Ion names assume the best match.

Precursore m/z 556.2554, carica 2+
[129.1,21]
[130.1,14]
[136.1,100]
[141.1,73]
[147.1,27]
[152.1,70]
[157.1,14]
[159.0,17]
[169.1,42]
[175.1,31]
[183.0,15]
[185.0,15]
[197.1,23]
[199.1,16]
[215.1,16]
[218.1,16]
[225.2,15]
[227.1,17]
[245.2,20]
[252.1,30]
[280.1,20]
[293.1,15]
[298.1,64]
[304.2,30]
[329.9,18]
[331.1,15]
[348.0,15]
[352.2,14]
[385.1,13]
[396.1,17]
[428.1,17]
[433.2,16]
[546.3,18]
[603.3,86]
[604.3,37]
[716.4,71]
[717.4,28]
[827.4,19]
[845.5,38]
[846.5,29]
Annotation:
- 175.1: y1
- 304.2: y2
- 433.2: y3
- 546.3: y4
- 603.3: y5
- 716.4: y6
- 845.5: y7
- 396.1: b3
- 157.1: y1-H2O
- 827.4: y7-H2O
- 169.1: b2-H3PO4
- 298.1: b3-H3PO4
- 604.3: y5 isotope
- 717.4: y6 isotope
Possible sequences:
- S(+79.97)VELGLEER (firm, 99%)
Mods: phosphorylation on S1; Monoisotopic mass: 1110.4958 Da; Bond coverage: 7 of 8; Organism: Mus musculus; Neutral mass: 1110.496 Da; Order not shown by the fragments: S1-V2

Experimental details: The sample was taken from Mus musculus. Instrument of acquisition: Orbitrap Fusion Lumos. Fragment tolerance: 0.5 m/z.